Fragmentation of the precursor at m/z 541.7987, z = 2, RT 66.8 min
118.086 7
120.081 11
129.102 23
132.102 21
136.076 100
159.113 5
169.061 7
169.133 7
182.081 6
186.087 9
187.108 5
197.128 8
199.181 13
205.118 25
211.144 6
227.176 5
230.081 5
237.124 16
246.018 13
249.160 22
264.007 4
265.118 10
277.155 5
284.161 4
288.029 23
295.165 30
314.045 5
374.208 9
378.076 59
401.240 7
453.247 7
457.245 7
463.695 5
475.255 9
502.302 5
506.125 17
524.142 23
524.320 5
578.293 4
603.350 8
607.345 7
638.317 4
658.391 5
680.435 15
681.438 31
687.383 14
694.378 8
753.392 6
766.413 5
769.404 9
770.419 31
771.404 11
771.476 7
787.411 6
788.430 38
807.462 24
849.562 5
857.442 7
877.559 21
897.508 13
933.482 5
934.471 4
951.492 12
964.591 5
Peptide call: GQKPLYTYL
P(correct): 0.99
Next best: -
Chemical formula: C52H79N11O14
Precursor mass error: +1.9 ppm
Intensity explained: 39%
Cleavages seen: 5 of 8
Measured neutral mass: 1081.583 Da
Annotated peaks:
136.08  immonium Y
788.43  b_7
770.42  b_7-H2O
295.17  y_2
132.10  y_1
687.38  b_6
897.51  y_7
951.49  b_8
771.40  b_7-NH3
186.09  b_2
374.21  PLY internal
475.26  PLYT internal
169.06  b_2-NH3
277.16  y_2-H2O
524.32  b_5
502.30  KPLY internal
933.48  b_8-H2O
638.32  PLYTY internal
934.47  b_8-NH3

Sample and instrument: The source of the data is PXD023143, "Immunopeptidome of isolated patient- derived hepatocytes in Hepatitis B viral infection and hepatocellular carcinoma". Species of origin: Homo sapiens. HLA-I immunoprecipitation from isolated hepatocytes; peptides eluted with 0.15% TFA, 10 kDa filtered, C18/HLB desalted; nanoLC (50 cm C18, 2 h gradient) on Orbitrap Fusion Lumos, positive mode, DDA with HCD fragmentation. Recorded for this sample: extract: HLA-I bound peptides (immunoprecipitation). No protease step here; the peptides were measured undigested. The instrument in this experiment was Orbitrap Fusion Lumos; ions were fragmented by HCD.